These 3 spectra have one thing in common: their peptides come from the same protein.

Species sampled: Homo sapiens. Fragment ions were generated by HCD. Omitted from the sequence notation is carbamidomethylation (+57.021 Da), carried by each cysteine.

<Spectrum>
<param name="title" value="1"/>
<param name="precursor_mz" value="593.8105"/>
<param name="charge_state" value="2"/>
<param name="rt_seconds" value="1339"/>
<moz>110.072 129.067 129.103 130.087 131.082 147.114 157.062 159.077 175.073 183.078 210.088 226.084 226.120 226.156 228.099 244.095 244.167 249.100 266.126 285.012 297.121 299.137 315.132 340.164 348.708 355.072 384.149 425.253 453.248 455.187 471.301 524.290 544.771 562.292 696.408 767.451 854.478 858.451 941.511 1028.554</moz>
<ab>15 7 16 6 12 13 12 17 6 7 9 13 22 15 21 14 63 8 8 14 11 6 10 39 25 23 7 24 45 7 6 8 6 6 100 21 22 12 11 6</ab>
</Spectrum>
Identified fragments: 147.11 y1 +K, 244.17 y2 +P, 471.30 y4 +NI, 696.41 y6 +PQ, 348.71 y6^2, 767.45 y7 +A, 854.48 y8 +S, 941.51 y9 +S, 159.08 b2 +AS, 129.10 y1-18, 130.09 y1-17, 226.16 y2-18, 228.10 b3-18, 315.13 b4-18, 131.08 a2, 157.06 internal SS-18, 175.07 internal SS, 226.12 internal PQ, 340.16 internal PQN, 453.25 internal PQNI
Rank 1: ASSSSAPQNIPK
Posterior probability: 99%

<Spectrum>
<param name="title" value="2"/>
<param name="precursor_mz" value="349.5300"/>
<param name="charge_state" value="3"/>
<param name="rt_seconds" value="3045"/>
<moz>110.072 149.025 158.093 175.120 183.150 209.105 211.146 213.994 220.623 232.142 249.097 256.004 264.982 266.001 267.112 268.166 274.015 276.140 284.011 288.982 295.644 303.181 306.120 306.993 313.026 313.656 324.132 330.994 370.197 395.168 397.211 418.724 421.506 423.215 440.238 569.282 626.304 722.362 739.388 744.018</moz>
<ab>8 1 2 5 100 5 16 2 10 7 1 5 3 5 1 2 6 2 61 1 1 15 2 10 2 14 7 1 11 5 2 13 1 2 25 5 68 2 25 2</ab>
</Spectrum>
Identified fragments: 175.12 y1 +R, 232.14 y2 +G, 303.18 y3 +A, 440.24 y4 +H, 220.62 y4^2, 569.28 y5 +E, 626.30 y6 +G, 313.66 y6^2, 739.39 y7 +L, 370.20 y7^2, 418.72 y8^2 +P, 211.15 b2 +PL, 158.09 y1-17, 423.22 y4-17, 276.14 y5-18^2, 722.36 y7-17, 183.15 a2, 209.11 internal HA, 249.10 internal EH-18, 267.11 internal EH, 268.17 internal PLG, 306.12 internal GEH-18, 324.13 internal GEH, 395.17 internal GEHA, 397.21 internal PLGE, 110.07 Imm-H
Rank 1: PLPLGEHAGR
Posterior probability: 99%

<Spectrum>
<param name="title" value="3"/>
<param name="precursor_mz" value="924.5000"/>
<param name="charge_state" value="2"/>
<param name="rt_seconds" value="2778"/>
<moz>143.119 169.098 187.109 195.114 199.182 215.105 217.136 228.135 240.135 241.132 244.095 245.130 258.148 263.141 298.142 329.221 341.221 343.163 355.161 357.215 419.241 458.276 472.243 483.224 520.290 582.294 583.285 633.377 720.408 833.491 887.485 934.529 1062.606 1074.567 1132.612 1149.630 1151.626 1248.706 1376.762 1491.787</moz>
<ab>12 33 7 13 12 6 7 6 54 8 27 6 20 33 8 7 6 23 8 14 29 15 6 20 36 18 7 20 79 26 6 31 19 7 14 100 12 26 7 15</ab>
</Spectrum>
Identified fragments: 263.14 y2 +PF, 419.24 y3 +R, 520.29 y4 +T, 633.38 y5 +L, 720.41 y6 +S, 833.49 y7 +I, 934.53 y8 +T, 1062.61 y9 +Q, 1149.63 y10 +S, 1248.71 y11 +V, 1376.76 y12 +Q, 1491.79 y13 +D, 187.11 b2 +VS, 258.15 b3 +A, 357.22 b4 +V, 472.24 b5 +D, 245.13 y2-18, 1132.61 y10-17, 169.10 b2-18, 240.14 b3-18, 582.29 b6-18, 329.22 a4, 215.11 internal VD, 228.14 internal QV, 244.10 internal DQ, 343.16 internal VDQ, 458.28 internal SLTR
Rank 1: VSAVDQVSQTISLTRPF
Posterior probability: 99%

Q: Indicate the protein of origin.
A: Enhancer of mRNA-decapping protein 3 (EDC3, Q96F86).

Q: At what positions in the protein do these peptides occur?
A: VSAVDQVSQTISLTRPF (25-41), ASSSSAPQNIPK (108-119), PLPLGEHAGR (464-473).

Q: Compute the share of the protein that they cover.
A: Together they cover 39 out of 508 residues (8%).